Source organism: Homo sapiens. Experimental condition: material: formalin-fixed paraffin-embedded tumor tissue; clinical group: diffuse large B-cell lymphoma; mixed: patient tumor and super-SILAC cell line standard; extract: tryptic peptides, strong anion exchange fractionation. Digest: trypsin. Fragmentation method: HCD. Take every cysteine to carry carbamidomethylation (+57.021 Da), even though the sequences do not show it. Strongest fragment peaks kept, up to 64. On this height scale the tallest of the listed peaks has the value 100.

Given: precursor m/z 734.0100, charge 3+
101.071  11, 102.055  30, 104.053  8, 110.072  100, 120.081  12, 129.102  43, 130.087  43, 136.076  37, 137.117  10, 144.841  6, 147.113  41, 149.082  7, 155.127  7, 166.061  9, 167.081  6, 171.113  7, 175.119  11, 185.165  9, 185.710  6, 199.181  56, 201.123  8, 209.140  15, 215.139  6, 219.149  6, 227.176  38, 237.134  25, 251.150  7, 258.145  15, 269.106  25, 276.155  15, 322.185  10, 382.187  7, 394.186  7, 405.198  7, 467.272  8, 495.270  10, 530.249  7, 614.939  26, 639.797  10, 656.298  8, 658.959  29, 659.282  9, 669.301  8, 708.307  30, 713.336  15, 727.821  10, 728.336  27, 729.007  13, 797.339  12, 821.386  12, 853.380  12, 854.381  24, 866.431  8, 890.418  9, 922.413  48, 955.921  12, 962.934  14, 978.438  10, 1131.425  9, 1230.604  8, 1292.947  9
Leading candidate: LLMHLEEM(ox)QHTISTDEEK, 0.99
Modifications: oxidation on M8
Elemental formula: C92H150N24O34S2
Share of listed intensity explained: 61%
Bond coverage: 11 of 17
Protein's organism: Homo sapiens
Annotation:
* 101.071 = Q immonium
* 102.055 = E immonium
* 104.053 = M immonium
* 110.072 = H immonium
* 129.102 = y1-H2O+
* 130.087 = y1-NH3+
* 147.113 = y1+
* 199.181 = a2+
* 201.123 = internal-IS
* 215.139 = internal-TI
* 227.176 = b2+
* 251.150 = internal-HL
* 258.145 = y2-H2O+
* 269.106 = internal-MH
* 276.155 = y2+
* 382.187 = internal-LMH
* 405.198 = y3+
* 495.270 = b4+
* 530.249 = y9++
* 614.939 = y15+++
* 639.797 = b10++
* 659.282 = y11-NH3++
* 708.307 = y6+
* 728.336 = p-NH3+++
* 821.386 = y7+
* 853.380 = y14++
* 866.431 = b7+
* 962.934 = b16++
* 978.438 = y16-H2O++